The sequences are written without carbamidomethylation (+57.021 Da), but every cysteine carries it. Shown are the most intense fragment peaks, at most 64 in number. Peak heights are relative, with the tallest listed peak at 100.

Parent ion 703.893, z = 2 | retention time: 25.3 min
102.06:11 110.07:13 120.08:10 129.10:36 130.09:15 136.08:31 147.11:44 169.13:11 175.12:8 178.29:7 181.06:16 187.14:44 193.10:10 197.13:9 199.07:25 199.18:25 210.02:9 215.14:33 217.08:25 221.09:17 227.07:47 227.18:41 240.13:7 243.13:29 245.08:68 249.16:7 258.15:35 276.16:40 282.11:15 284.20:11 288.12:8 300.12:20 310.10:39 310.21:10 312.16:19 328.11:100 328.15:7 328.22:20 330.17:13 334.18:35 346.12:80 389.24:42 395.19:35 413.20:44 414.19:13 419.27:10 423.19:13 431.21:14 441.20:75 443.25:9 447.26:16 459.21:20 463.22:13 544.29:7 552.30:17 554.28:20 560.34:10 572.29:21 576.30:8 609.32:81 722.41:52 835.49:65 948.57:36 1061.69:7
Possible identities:
* EDTLLLIGYLEK	99%
Modifications: none
Elemental formula: C65H107N13O21
Calculated mass: 1405.7704 Da
Intensity explained: 79%
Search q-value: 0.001
Stretches of unproven order: E1-D2
Peak identities:
  102.06 a1
  129.10 y1-H2O
  130.09 y1-NH3
  136.08 immonium Y
  147.11 y1
  187.14 int(TL-CO)
  193.10 int(GY-CO)
  197.13 int(TL-H2O)
  199.18 int(LL-CO)
  215.14 int(TL)
  217.08 a2
  221.09 int(GY)
  227.07 b2-H2O
  227.18 int(LL)
  243.13 int(LE)
  245.08 b2
  258.15 y2-H2O
  276.16 y2
  284.20 int(LIG)
  310.21 int(TLL-H2O)
  312.16 int(DTL-H2O)
  328.11 b3-H2O
  328.22 int(TLL)
  330.17 int(DTL)
  334.18 int(IGY)
  346.12 b3
  389.24 y3
  431.21 a4
  441.20 b4-H2O
  447.26 int(LIGY)
  459.21 b4
  463.22 int(GYLE)
  552.30 y4
  554.28 b5-H2O
  572.29 b5
  609.32 y5
  722.41 y6
  835.49 y7
  948.57 y8

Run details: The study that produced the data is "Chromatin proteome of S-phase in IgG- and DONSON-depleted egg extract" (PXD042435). Taxon: Xenopus laevis. Conditions of this sample: material: egg extract replicating chromatin; fraction: band 04. Cleavage enzyme: trypsin. Spectra were acquired on Orbitrap Fusion Lumos.